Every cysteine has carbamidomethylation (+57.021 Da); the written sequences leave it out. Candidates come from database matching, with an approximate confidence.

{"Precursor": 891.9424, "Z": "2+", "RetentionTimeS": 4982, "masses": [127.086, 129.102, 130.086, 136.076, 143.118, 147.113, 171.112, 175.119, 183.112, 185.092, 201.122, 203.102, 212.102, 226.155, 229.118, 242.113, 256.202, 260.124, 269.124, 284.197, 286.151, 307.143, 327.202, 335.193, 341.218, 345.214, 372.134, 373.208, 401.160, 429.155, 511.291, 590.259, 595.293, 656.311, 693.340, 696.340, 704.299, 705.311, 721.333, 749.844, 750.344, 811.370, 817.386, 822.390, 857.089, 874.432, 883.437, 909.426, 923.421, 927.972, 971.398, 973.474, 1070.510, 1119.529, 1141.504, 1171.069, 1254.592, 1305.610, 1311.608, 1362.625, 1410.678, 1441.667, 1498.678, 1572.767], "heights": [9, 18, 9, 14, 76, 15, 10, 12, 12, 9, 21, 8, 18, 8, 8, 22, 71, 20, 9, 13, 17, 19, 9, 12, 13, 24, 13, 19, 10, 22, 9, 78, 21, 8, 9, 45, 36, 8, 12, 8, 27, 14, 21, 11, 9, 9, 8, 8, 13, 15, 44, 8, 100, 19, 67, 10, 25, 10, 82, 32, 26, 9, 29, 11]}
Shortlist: {"GLLHGWSQSSTEEVPR": "strong, 90%"}
Modifications: none | Calculated mass: 1781.8697 Da | Matched intensity: 20% | Backbone bonds with an ion: 6 of 15 | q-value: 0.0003 | From protein: Sorbin and SH3 domain-containing protein 2 (Sorbs2, Q3UTJ2) | Position in protein: 568-583 | Organism: Mus musculus | Neutral mass: 1781.870 Da | Order not shown by the fragments: G1-L2, S7-P15
Peaks accounted for: 143.12 [a2+] | 171.11 [b2+] | 175.12 [y1+] | 256.20 [a3+] | 284.20 [b3+] | 750.34 [y13++] | 1119.53 [y10+] | 1305.61 [y11+] | 1362.63 [y12+]

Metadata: Sample organism: Mus musculus. The sample: genotype: wild type. The sample was digested using trypsin. Fragment spectra were generated by HCD and measured on Q Exactive Plus.